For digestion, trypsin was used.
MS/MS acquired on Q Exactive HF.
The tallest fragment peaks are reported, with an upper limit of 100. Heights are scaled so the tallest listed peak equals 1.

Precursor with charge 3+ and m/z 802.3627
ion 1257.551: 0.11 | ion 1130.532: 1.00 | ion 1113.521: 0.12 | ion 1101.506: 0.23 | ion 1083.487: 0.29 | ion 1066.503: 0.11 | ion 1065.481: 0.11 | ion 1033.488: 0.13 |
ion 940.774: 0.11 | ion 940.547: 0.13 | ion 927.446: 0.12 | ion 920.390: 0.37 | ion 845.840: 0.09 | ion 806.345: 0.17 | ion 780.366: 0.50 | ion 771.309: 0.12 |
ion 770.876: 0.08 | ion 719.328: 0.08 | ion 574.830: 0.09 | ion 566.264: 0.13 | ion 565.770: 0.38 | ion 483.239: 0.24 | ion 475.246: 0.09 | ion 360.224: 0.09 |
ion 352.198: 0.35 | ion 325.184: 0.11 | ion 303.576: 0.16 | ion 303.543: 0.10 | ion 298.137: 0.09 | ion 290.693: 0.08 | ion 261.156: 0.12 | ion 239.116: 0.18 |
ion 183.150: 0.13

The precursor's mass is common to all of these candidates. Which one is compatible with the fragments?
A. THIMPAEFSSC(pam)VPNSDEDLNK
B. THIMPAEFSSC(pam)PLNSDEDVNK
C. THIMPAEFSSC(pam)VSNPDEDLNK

B fits best. A count of matched b and y ions gives 9 for A, 15 for B and 9 for C.

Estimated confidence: 0.99
Peaks accounted for:
y2	261.16
y3	360.22
y4	475.25
y6	719.33
y7	806.35
y8	920.39
y9	1033.49
y10	1130.53
y10^2	565.77
b2	239.12
b3	352.20
b4	483.24
b7	780.37
b8	927.45
b10	1101.51
y10-17	1113.52
b10-18	1083.49
b11-18	1257.55